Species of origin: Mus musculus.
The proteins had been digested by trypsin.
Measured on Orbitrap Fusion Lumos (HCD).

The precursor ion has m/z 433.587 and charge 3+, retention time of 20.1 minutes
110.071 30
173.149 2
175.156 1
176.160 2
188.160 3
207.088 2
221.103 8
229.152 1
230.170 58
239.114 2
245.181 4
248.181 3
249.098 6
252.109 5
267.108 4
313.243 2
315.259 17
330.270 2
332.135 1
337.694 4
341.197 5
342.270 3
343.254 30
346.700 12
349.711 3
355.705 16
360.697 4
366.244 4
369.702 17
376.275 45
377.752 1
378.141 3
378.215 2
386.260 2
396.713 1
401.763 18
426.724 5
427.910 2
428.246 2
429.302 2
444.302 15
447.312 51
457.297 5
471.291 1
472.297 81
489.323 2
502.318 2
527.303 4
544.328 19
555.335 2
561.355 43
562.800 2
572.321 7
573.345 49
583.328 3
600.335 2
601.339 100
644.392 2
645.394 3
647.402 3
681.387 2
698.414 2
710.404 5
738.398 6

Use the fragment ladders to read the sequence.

Precursor m/z 433.587, charge 3+, neutral mass 1297.739 Da.

Beginning at water plus a proton (19.018), read the y ions from the C-terminus:
y1 376.275: +357.257 = K(+229.16)
y2 447.312: +71.037 = A
y3 561.355: +114.043 = N
y4 698.414: +137.059 = H
From the final y ion to the full peptide (MH+): 600.33 = unidentified residues

With a proton (1.007) as the starting point, the b ladder from the N-terminus reads:
b1 343.254: +342.247 = L/I with the terminal +229.16
b2 472.297: +129.043 = E
b3 601.339: +129.042 = E
b4 738.398: +137.059 = H
How far from the last b ion to MH+ minus water? 542.34 = unidentified residues

The matching peptide is (+229.16)-IEEHNAK(+229.16); 1297.740 Da is its calculated mass. Note that the steps do not separate L from I.

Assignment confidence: high
Peak assignments: y1 = 376.275, y2 = 447.312, y3 = 561.355, y4 = 698.414, y4²⁺ = 349.711, b1 = 343.254, b2 = 472.297, b3 = 601.339, b4 = 738.398, b4²⁺ = 369.702, b5²⁺ = 426.724, y2-H2O = 429.302, y3-NH3 = 544.328, y4-NH3 = 681.387, y4-NH3²⁺ = 341.197, b3-H2O = 583.328, b4-H2O²⁺ = 360.697, a1 = 315.259, a2 = 444.302, a3 = 573.345, a4 = 710.404, precursor-NH3³⁺ = 427.910, int. EH-CO = 239.114, int. EH-H2O = 249.098, int. HN = 252.109, int. EH = 267.108, Imm-H = 110.071, whole tag = 230.170, precursor-NH3³⁺ M+1 = 428.246